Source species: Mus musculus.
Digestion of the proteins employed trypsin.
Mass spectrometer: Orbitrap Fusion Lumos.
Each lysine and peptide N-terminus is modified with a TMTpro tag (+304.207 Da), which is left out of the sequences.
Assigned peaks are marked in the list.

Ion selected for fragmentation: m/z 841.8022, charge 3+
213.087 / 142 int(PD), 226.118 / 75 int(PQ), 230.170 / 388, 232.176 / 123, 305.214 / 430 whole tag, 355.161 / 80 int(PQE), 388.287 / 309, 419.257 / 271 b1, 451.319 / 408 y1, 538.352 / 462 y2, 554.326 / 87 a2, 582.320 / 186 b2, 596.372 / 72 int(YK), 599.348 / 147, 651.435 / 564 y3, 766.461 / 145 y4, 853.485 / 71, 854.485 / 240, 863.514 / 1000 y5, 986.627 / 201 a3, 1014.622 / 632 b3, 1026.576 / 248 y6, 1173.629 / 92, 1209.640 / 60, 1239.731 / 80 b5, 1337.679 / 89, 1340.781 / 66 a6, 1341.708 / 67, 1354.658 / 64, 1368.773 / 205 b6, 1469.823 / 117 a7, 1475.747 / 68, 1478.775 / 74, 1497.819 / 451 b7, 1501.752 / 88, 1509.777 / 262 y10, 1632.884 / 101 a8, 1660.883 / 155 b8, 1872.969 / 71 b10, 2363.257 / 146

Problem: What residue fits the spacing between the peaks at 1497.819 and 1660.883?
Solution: The two peaks differ by 163.064; this matches tyrosine (Y), residue mass 163.063.

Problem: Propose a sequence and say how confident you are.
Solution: NYKPQEEYPDLSK - 0.99